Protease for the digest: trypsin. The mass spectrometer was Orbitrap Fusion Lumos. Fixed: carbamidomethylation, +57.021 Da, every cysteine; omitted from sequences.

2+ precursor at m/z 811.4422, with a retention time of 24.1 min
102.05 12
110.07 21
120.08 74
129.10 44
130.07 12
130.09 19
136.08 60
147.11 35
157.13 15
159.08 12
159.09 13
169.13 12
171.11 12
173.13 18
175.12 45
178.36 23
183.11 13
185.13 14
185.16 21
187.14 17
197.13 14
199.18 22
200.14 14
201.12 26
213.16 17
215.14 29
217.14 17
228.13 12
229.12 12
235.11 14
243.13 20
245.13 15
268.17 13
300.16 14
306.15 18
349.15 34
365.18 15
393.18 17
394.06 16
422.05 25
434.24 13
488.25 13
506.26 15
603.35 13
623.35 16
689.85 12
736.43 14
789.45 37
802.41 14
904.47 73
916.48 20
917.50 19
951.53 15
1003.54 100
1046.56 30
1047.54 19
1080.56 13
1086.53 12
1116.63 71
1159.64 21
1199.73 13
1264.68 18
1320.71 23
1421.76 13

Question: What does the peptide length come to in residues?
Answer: The peptide is 15 residues long.

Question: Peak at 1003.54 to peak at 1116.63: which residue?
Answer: A difference of 113.09 is observed; it matches leucine or isoleucine (L/I), residue mass 113.08.

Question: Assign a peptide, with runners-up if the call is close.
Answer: ISTGFIVDSVSEVLR
ID confidence: 99%

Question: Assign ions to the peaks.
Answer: y9 = 1003.54; immonium F = 120.08; y8 = 904.47; y10 = 1116.63; y1 = 175.12; y7 = 789.45; b2 = 201.12; y12 = 1320.71; TGF internal = 306.15; a2 = 173.13; STGF internal = 393.18; y11-H2O++ = 623.35; b5 = 506.26; b2-H2O = 183.11; y5 = 603.35; y13 = 1421.76; b5-H2O = 488.25; immonium E = 102.05

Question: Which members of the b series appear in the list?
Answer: b2 and b5.

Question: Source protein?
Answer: Chemotaxis protein CheW (VC_1402, Q9KS58), residues 449 to 463.

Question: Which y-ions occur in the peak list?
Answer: y1, y5, y7, y8, y9, y10, y12 and y13.

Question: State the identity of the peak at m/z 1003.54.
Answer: m/z: 1003.54 | Ion: y9 | Description: the last 9 residues (VDSVSEVLR), charge 1+